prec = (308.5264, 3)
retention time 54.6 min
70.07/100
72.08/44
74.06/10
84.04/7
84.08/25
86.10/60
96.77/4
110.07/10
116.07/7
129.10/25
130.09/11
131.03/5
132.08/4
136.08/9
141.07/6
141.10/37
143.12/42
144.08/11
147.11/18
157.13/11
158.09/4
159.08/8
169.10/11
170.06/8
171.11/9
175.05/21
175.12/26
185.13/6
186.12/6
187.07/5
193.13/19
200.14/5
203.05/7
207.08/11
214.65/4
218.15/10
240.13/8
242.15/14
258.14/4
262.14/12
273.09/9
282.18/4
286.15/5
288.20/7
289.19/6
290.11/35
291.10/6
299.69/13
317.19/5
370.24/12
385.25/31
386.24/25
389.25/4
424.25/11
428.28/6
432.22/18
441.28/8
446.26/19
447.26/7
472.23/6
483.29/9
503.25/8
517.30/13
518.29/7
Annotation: 147.11 y1 +K, 74.06 y1++, 218.15 y2 +A, 289.19 y3 +A, 386.24 y4 +P, 483.29 y5 +P, 242.15 y5++, 370.24 b3 +K[+57.0215]LA, 441.28 b4 +A, 129.10 y1-H2O, 130.09 y1-NH3, 200.14 y2-H2O, 282.18 b2-NH3, 141.10 b2-H2O++, 424.25 b4-NH3, 240.13 int. AAP, 70.07 immonium P, 84.08 immonium K-NH3, 86.10 immonium L/I
Candidates:
1. K[+57.0215]LAAPPAAK - tentative
2. [+57.0215]-KLAAPPAAK - tentative
The doubt is over which residue is modified.

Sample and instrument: Experimental condition: organism: Synechococcus; treatment: cyanophage infection. Protease used: trypsin. Mass spectrometer Q Exactive, fragmentation HCD.